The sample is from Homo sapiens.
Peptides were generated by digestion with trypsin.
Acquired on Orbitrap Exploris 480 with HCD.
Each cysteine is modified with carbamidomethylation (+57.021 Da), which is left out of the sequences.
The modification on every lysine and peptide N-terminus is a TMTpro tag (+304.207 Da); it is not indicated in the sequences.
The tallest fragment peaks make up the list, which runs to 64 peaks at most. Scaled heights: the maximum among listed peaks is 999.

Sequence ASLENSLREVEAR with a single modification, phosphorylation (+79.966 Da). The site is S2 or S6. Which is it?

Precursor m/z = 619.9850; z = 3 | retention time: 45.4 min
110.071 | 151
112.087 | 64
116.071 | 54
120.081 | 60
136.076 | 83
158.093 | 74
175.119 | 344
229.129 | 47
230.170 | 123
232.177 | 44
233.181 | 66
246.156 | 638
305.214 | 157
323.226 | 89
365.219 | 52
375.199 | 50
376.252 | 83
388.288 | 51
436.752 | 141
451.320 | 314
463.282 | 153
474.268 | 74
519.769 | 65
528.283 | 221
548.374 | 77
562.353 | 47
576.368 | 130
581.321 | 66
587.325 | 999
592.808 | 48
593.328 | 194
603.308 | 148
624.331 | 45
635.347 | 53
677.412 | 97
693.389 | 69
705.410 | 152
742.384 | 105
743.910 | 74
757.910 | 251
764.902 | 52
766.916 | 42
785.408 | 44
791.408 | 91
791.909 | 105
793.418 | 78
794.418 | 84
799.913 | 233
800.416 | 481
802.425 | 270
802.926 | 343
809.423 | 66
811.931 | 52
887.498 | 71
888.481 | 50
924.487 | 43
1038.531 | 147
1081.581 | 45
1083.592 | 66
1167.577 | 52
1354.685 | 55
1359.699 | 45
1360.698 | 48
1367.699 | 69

What is seen for b2 at 463.282, b3 at 576.368 and b4 at 705.410 fits S6 and does not fit S2. The modification is on S6: ASLENS(+79.97)LREVEAR.

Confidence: almost certain, 99%
Explained peaks: y1 = 175.119; y2 = 246.156; y3 = 375.199; y4 = 474.268; y5 = 603.308; y7(2+) = 436.752; b1 = 376.252; b2 = 463.282; b3 = 576.368; b4 = 705.410; b10(2+) = 742.384; y1-NH3 = 158.093; y2-NH3 = 229.129; y9-H3PO4(2+) = 528.283; y10-H3PO4(2+) = 592.808; b5-NH3 = 802.425; b6-H3PO4 = 888.481; b10-H3PO4(2+) = 693.389; b11-H3PO4(2+) = 757.910; a3 = 548.374; a4 = 677.412; precursor-H3PO4(3+) = 587.325; immonium R-NH3 = 112.087; cleaved tag = 305.214